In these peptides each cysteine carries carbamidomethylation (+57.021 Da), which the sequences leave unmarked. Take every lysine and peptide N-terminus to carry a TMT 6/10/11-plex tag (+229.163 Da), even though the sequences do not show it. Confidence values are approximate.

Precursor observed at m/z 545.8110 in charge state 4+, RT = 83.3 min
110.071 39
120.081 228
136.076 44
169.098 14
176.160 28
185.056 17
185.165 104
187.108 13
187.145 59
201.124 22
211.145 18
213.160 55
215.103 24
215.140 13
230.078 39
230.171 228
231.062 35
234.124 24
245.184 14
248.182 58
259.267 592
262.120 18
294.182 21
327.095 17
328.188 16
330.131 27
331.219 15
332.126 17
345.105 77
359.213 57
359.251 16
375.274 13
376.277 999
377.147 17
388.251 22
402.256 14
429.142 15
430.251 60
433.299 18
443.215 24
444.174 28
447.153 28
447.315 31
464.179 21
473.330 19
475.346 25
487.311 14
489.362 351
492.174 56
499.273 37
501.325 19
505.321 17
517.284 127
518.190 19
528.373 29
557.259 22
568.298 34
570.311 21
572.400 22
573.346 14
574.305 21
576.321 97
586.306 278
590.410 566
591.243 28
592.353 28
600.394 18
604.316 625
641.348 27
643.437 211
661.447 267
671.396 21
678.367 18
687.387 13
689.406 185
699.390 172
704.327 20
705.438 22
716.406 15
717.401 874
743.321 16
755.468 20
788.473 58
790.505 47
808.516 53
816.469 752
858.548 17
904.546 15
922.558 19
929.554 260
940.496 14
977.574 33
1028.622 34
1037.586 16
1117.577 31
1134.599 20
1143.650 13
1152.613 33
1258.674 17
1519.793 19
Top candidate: EASSLVLVDDNFATIK (99%)
Modified residues: only the fixed ones
Elemental formula: C92[13C]8H164N20[15N]2O31
Precursor mass error: +0.3 ppm
Explained intensity: 83%
Bond coverage: 15 of 15
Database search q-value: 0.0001
Source protein: Calcium-transporting ATPase (yloB, O34431)
Measured neutral mass: 2179.215 Da
Order not fixed by the main ion series: none
Marked peaks:
m/z 376.277: y1
m/z 489.362: y2
m/z 245.184: y2^2
m/z 590.410: y3
m/z 661.447: y4
m/z 808.516: y5
m/z 922.558: y6
m/z 1037.586: y7
m/z 1152.613: y8
m/z 359.213: b1
m/z 430.251: b2
m/z 517.284: b3
m/z 604.316: b4
m/z 717.401: b5
m/z 816.469: b6
m/z 929.554: b7
m/z 1028.622: b8
m/z 1143.650: b9
m/z 1258.674: b10
m/z 1519.793: b12
m/z 359.251: y1-NH3
m/z 572.400: y3-H2O
m/z 643.437: y4-H2O
m/z 790.505: y5-H2O
m/z 904.546: y6-H2O
m/z 1134.599: y8-H2O
m/z 568.298: y8-NH3^2
m/z 499.273: b3-H2O
m/z 586.306: b4-H2O
m/z 699.390: b5-H2O
m/z 331.219: a1
m/z 402.256: a2
m/z 576.321: a4
m/z 689.406: a5
m/z 788.473: a6
m/z 185.165: internal LV-CO
m/z 187.108: internal VD-CO
m/z 187.145: internal TI-CO
m/z 201.124: internal SL
m/z 213.160: internal LV
m/z 215.103: internal VD
m/z 215.140: internal TI
m/z 230.078: internal DN
m/z 231.062: internal DD
m/z 234.124: internal NF-CO
m/z 262.120: internal NF
m/z 328.188: internal LVD
m/z 330.131: internal VDD
m/z 345.105: internal DDN
m/z 377.147: internal DNF
m/z 443.215: internal LVDD
m/z 444.174: internal VDDN
m/z 492.174: internal DDNF
m/z 120.081: Imm-F
m/z 230.171: intact tag

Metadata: The sample was sourced from Bacillus subtilis PY79. Conditions of this sample: strain: PY79; material: mature spores; extract: high pH reversed-phase peptide fraction; fraction: 4. Proteolysis was carried out with trypsin. MS used: Orbitrap Fusion.